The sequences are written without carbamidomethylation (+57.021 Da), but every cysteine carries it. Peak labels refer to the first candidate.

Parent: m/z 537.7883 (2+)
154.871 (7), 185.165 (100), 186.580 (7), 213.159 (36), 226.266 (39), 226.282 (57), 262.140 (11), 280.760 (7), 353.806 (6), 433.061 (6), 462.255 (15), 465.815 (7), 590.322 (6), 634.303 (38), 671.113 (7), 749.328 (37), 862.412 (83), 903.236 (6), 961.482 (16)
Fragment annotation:
185.165: a2+
862.412: y8+
634.303: y6+
749.328: y7+
213.159: b2+
961.482: y9+
462.255: y4+
262.140: y2+
What it could be:
  LVLDGDSLDK (0.99)
Chemical formula: C46H79N11O18
Calculated monoisotopic mass: 1073.5605 Da
Precursor error: +1.5 ppm
Cleavages seen: 6 of 9
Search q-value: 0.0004
Species: Chlamydomonas reinhardtii
Precursor neutral mass: 1073.562 Da
Residues the ladder does not order: G5-D6, S7-L8, D9-K10

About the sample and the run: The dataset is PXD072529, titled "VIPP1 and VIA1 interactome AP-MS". The study covers Synechocystis sp. PCC 6803 and Chlamydomonas reinhardtii. Sample conditions: extract: co-immunoprecipitation eluate, in-gel trypsin digest. enzyme=trypsin. MS/MS fragmentation: HCD.